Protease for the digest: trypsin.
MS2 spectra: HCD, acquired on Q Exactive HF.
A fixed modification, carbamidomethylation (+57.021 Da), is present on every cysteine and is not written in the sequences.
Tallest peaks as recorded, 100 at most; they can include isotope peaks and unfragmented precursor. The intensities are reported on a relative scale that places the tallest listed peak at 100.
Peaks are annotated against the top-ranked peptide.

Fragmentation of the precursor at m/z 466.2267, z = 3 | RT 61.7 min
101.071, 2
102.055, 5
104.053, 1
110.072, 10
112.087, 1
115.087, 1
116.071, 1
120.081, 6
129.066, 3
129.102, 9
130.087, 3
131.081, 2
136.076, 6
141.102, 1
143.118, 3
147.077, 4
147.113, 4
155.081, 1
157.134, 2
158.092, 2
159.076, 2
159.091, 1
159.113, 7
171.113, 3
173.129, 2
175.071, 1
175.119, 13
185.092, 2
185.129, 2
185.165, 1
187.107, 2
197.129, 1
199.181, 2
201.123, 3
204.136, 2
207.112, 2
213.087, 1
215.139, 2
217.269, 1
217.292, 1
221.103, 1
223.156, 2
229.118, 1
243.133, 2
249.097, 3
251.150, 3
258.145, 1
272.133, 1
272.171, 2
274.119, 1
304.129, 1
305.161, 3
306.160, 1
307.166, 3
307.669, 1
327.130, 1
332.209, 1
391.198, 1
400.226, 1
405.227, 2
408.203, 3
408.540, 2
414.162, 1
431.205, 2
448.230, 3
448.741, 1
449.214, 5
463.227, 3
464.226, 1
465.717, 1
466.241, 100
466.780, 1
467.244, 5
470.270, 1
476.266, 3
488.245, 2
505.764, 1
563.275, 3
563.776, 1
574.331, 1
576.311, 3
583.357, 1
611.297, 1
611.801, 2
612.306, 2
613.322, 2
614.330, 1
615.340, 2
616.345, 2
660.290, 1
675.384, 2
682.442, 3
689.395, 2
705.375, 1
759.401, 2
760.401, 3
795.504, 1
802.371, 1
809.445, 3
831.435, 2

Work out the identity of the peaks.
175.119 is y1, 476.266 is y4, 613.322 is y5, 307.166 is y5^2, 809.445 is y7, 405.227 is y7^2, 448.741 is y8^2, 505.764 is y9^2, 563.275 is y10^2, 611.801 is y11^2, 408.203 is y11^3, 175.071 is b2, 158.092 is y1-NH3, 147.077 is a2, 327.130 is internal PDN, 414.162 is internal SPDN, 104.053 is immonium M, 110.072 is immonium H, 112.087 is immonium R-NH3, 307.669 is y5^2+i, 408.540 is y11^3+i, 563.776 is y10^2+i, 612.306 is y11^2+i, 614.330 is y5+i

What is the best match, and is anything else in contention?
SSPDNSPVHGMLR, near certain